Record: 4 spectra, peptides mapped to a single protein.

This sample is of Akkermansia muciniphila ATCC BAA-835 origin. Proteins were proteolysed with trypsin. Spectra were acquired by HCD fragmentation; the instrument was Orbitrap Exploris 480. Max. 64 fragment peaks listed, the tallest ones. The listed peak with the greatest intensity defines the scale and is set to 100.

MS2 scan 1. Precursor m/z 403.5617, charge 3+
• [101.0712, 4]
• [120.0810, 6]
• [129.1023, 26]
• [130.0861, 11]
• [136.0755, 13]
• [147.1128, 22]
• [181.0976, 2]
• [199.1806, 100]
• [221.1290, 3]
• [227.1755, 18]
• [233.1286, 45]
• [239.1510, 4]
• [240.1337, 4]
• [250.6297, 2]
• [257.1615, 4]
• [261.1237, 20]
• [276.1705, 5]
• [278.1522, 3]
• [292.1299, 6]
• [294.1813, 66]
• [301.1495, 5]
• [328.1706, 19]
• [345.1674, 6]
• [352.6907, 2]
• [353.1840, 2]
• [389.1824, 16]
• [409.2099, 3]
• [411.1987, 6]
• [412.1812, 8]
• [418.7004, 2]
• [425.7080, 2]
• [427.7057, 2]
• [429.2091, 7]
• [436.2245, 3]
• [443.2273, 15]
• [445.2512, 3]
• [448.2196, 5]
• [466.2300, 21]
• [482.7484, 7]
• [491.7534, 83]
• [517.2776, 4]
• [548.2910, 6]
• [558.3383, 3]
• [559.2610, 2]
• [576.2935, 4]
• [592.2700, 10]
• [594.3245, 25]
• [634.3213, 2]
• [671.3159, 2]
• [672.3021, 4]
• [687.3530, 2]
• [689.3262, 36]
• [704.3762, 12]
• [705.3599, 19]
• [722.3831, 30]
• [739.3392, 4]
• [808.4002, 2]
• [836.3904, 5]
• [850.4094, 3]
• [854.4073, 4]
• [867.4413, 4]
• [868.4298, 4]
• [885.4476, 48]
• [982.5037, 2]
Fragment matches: 199.1806 (a2), 491.7534 (y8++), 294.1813 (y2), 885.4476 (y7), 233.1286 (internal PY-CO), 689.3262 (internal PYQKGD), 722.3831 (y6), 129.1023 (y1-H2O), 594.3245 (y5), 147.1128 (y1), 466.2300 (y4), 261.1237 (internal PY), 705.3599 (y6-NH3), 328.1706 (y8+++), 227.1755 (b2), 389.1824 (internal PYQ), 443.2273 (y7++), 136.0755 (Y immonium), 704.3762 (y6-H2O), 130.0861 (y1-NH3), 482.7484 (y8-H2O++), 429.2091 (internal QKGD), 548.2910 (y9++), 120.0810 (F immonium), 292.1299 (internal YQ), 276.1705 (y2-H2O), 301.1495 (internal KGD), 448.2196 (y4-H2O), 867.4413 (y7-H2O), 101.0712 (Q immonium), 517.2776 (internal PYQK), 257.1615 (internal QK), 409.2099 (y3), 353.1840 (y6-NH3++), 982.5037 (y8), 352.6907 (y6-H2O++)
Proposed peptides:
1. LLPYQKGDFK (99%)

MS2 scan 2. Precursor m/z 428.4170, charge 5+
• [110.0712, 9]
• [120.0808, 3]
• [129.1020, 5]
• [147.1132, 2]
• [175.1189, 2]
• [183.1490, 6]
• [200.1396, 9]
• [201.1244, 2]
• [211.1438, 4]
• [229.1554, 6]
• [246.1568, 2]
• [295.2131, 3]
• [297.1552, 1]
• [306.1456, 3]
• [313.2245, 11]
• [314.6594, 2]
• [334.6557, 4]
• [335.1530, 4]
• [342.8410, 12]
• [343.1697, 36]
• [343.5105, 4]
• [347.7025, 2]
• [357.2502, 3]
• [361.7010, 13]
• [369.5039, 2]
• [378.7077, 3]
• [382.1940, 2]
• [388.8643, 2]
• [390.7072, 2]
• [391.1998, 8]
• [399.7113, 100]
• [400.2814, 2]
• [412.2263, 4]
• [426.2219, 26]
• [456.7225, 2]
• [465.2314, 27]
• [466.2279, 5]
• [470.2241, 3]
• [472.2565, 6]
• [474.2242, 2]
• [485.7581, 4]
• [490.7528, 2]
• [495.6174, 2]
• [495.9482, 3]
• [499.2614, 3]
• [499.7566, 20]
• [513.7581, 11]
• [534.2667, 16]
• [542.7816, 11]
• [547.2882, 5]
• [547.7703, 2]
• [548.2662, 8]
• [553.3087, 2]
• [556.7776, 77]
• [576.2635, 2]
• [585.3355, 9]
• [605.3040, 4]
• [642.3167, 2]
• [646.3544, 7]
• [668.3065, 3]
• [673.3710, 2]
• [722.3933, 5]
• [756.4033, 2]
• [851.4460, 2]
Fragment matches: 399.7113 (y7++), 556.7776 (b9++), 343.1697 (y6++), 465.2314 (y8++), 426.2219 (b7++), 499.7566 (b8++), 361.7010 (b6++), 342.8410 (y9+++), 513.7581 (y9++), 585.3355 (b5), 110.0712 (H immonium), 548.2662 (b9-NH3++), 391.1998 (y7-NH3++), 472.2565 (b4), 722.3933 (b6), 605.3040 (b10++), 335.1530 (y3), 334.6557 (y6-NH3++), 120.0808 (b2-NH3++), 306.1456 (y5-NH3++), 668.3065 (y6-NH3), 175.1189 (y1), 490.7528 (b8-H2O++), 456.7225 (y8-NH3++), 474.2242 (y4-NH3), 314.6594 (y5++), 547.7703 (b9-H2O++)
Proposed peptides:
1. RVSELHEFNPMLGHRGCR (99%)

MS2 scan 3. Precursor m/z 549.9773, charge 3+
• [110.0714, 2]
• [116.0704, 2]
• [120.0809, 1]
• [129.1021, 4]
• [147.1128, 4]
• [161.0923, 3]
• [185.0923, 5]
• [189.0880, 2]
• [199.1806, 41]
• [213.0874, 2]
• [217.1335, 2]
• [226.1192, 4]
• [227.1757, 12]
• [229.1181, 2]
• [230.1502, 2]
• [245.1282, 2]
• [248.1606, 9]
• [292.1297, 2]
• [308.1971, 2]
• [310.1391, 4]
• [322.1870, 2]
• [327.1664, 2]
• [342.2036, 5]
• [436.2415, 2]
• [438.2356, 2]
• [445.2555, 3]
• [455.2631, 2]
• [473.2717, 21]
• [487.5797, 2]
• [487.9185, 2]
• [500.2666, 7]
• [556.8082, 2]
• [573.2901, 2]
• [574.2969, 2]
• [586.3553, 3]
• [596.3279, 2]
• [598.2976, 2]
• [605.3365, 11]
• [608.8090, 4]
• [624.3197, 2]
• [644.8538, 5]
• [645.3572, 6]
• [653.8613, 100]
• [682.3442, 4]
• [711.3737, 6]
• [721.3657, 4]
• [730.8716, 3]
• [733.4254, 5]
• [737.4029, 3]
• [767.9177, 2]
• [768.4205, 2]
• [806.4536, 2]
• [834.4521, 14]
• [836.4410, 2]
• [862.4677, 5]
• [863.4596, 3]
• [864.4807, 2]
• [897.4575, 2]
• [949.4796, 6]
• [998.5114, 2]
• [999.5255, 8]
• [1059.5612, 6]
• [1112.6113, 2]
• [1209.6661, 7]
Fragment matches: 653.8613 (y11++), 199.1806 (a2), 473.2717 (y4), 227.1757 (b2), 605.3365 (y10++), 248.1606 (y2), 999.5255 (y8), 500.2666 (y8++), 1209.6661 (y10), 711.3737 (y12++), 645.3572 (y11-H2O++ M+1), 862.4677 (y7), 185.0923 (internal DP-CO), 644.8538 (y11-H2O++), 342.2036 (b3), 733.4254 (y6), 226.1192 (internal PQ), 721.3657 (internal PPLHEF), 310.1391 (internal DPP), 147.1128 (y1), 129.1021 (y1-H2O), 586.3553 (y5), 445.2555 (internal PPLH), 737.4029 (internal PLHEFL), 574.2969 (internal PPLHE), 1112.6113 (y9), 213.0874 (internal DP), 327.1664 (internal PQT), 110.0714 (H immonium), 308.1971 (internal PPL), 455.2631 (y4-H2O), 768.4205 (y13++ M+1), 116.0704 (y2-NH3++), 230.1502 (y2-H2O), 229.1181 (internal LD), 767.9177 (y13++), 556.8082 (y9++), 596.3279 (y10-H2O++), 436.2415 (y11+++), 120.0809 (F immonium)
Proposed peptides:
1. LLDPPLHEFLPQTK (99%)

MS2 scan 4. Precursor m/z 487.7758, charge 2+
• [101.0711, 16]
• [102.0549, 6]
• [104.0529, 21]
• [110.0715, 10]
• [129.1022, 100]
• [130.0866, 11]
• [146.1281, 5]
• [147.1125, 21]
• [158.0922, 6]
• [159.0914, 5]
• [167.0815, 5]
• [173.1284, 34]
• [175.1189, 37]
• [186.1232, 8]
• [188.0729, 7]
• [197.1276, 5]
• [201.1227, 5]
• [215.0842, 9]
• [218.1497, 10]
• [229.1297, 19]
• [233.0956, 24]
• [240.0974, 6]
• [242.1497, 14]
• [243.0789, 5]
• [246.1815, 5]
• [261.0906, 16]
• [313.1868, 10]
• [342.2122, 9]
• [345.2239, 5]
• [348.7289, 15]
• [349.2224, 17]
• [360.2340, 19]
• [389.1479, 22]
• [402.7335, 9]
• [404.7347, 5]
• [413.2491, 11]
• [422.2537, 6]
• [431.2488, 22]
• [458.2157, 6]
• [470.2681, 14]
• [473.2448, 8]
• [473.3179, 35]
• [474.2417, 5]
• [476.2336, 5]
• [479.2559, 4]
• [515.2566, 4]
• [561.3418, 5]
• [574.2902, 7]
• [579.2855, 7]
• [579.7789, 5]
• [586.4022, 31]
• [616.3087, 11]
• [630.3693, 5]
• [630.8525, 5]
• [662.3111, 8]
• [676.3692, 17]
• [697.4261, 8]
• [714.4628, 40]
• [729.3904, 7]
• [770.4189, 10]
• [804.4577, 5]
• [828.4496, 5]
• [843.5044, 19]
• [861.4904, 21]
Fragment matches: 129.1022 (y1-H2O), 714.4628 (y6), 473.3179 (y4), 586.4022 (y5), 233.0956 (a2), 389.1479 (b3), 147.1125 (y1), 104.0529 (M immonium), 843.5044 (y7), 360.2340 (y3), 349.2224 (y6-NH3++), 101.0711 (Q immonium), 261.0906 (b2), 130.0866 (y1-NH3), 413.2491 (y7-H2O++), 697.4261 (y6-NH3), 102.0549 (E immonium), 422.2537 (y7++), 243.0789 (b2-H2O), 479.2559 (precursor-NH3++)
Proposed peptides:
1. MEQILGRK (99%)
Likely interfering peptide: IGKDAMIVK, 2+, precursor 487.79. Ions: 246.1815 (y2), 561.3418 (y5), 616.3087 (b6), 676.3692 (y6), 729.3904 (b7), 804.4577 (y7), 861.4904 (y8)

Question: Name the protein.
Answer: Pyruvate, phosphate dikinase (Amuc_1974, B2UNS1).

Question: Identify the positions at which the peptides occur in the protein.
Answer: MEQILGRK (87-94), LLPYQKGDFK (634-643), LLDPPLHEFLPQTK (658-671), RVSELHEFNPMLGHRGCR (691-708).

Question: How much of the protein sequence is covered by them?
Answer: Coverage: 50 of 914 residues, 5%.